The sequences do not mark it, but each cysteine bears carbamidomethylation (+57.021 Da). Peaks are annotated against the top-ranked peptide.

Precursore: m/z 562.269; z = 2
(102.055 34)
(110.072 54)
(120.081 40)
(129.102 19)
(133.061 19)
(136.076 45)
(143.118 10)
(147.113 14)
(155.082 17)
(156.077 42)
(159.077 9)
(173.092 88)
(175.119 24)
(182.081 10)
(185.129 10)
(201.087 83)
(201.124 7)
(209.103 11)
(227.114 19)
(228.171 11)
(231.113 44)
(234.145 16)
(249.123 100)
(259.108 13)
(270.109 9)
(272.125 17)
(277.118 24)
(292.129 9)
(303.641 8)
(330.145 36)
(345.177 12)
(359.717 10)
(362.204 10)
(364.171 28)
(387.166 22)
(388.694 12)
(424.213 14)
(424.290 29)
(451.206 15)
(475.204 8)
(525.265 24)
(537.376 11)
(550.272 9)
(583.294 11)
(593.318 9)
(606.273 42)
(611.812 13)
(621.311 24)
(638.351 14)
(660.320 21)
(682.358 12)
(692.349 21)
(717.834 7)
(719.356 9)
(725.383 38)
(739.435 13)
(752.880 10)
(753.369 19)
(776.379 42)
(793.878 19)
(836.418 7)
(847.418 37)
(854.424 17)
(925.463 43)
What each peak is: 156.077 = y1 +H, 227.114 = y2 +A, 364.171 = y3 +H, 606.273 = y5 +NQ, 303.641 = y5++, 719.356 = y6 +L, 776.379 = y7 +G, 388.694 = y7++, 847.418 = y8 +A, 424.213 = y8++, 277.118 = b2 +EF, 209.103 = y2-H2O, 475.204 = y4-NH3, 259.108 = b2-H2O, 330.145 = b3-H2O, 387.166 = b4-H2O, 102.055 = a1, 249.123 = a2, 451.206 = int(NQHA), 110.072 = H immonium, 120.081 = F immonium
Putative peptide: EFAGLNQHAH
Match probability: 99%
Chemical formula: C49H70N16O15
Calculated monoisotopic mass: 1122.5207 Da
Bond coverage: 7 of 9
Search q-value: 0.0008
Observed mass: 1122.523 Da
Cleavage: one end was not made by the enzyme
Residues whose order the peaks leave open: E1-F2, N6-Q7

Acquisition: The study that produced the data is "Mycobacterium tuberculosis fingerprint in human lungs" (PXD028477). The study's record names Homo sapiens and Mycobacterium tuberculosis H37Rv. Sample details: material: exhaled breath condensate; extract: total protein, trypsin digest. The digest was prepared with trypsin. Instrument for these spectra: Q Exactive HF-X.